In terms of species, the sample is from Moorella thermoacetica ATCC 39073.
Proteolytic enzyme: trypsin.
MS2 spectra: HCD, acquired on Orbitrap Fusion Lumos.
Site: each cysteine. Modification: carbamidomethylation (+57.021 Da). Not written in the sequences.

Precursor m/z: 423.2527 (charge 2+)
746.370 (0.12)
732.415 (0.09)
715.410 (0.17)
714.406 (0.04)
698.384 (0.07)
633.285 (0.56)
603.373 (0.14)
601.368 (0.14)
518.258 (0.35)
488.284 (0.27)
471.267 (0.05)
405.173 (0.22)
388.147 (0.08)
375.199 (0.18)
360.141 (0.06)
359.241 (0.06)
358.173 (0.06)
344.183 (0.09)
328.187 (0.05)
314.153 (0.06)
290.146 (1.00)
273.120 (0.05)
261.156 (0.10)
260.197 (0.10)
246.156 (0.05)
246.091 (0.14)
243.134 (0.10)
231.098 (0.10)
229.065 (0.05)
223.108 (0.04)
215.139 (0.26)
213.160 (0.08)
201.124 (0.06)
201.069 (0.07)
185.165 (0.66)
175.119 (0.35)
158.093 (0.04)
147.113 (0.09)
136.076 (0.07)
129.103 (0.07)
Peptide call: LETEIIK 0.90
PTMs: none
Elemental formula: C38H68N8O13
Calculated monoisotopic mass: 844.4906 Da
Mass error: +0.3 ppm
Backbone bonds with an ion: 5 of 6
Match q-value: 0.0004
Observed mass: 844.491 Da
Order not shown by the fragments: E4-I5
Labelled peaks:
ion	m/z
y1-H2O	129.103
y1	147.113
a2	215.139
b2	243.134
y2	260.197
b3	344.183
y5	603.373
y6-H2O	714.406
y6	732.415